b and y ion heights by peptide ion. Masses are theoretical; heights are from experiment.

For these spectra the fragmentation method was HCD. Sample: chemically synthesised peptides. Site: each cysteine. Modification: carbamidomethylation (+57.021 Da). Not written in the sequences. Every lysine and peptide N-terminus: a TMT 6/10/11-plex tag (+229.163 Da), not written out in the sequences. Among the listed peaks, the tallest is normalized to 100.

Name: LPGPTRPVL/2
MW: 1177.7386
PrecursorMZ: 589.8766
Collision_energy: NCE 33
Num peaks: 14
231.170 3 y2
328.223 7 y3
343.254 100 b1
418.753 6 y8²⁺
426.269 27 b6²⁺
440.307 1 b2
484.324 1 y4
497.328 5 b3
524.329 9 b8²⁺
682.425 3 y6
695.429 2 b5
739.446 4 y7
836.499 97 y8
851.530 1 b6

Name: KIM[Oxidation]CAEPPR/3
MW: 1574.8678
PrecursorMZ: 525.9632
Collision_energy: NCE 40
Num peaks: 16
175.119 46 y1
272.172 7 y2
294.218 20 b1²⁺
350.760 14 b2²⁺
369.224 100 y3
424.277 6 b3²⁺
498.267 4 y4
504.293 19 b4²⁺
539.811 7 b5²⁺
569.304 13 y5
587.428 6 b1
604.333 12 b6²⁺
652.859 1 b7²⁺
700.512 2 b2
701.385 1 b8²⁺
729.335 12 y6

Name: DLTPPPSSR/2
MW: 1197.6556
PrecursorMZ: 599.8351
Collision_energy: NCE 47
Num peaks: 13
175.119 47 y1
262.151 9 y2
272.148 2 y5²⁺
345.197 100 b1
349.183 3 y3
446.236 11 y4
458.281 44 b2
543.289 19 y5
559.329 84 b3
640.341 46 y6
656.382 2 b4
741.389 5 y7
854.473 18 y8

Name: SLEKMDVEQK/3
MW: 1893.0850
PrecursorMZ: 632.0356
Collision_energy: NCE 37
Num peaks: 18
317.202 20 b1
376.276 35 y1
430.286 11 b2
458.797 7 b4²⁺
504.334 35 y2
524.317 11 b5²⁺
559.329 22 b3
581.831 100 b6²⁺
631.365 43 b7²⁺
633.377 21 y3
668.389 12 y7²⁺
695.886 21 b8²⁺
732.445 43 y4
732.910 8 y8²⁺
789.452 8 y9²⁺
847.472 7 y5
978.513 12 y6
1162.654 8 b6

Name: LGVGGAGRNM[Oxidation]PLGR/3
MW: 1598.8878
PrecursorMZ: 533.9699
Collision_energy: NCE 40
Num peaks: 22
175.119 96 y1
221.642 13 y4²⁺
232.140 30 y2
343.254 37 b1
345.224 14 y3
400.276 53 b2
442.277 100 y4
449.277 47 b8²⁺
506.298 59 b9²⁺
551.283 2 y11²⁺
556.366 30 b4
579.816 22 b10²⁺
589.313 7 y5
613.387 68 b5
628.343 1 b11²⁺
629.328 4 y13²⁺
684.424 25 b6
684.885 2 b12²⁺
703.356 4 y6
713.395 3 b13²⁺
741.446 20 b7
897.547 1 b8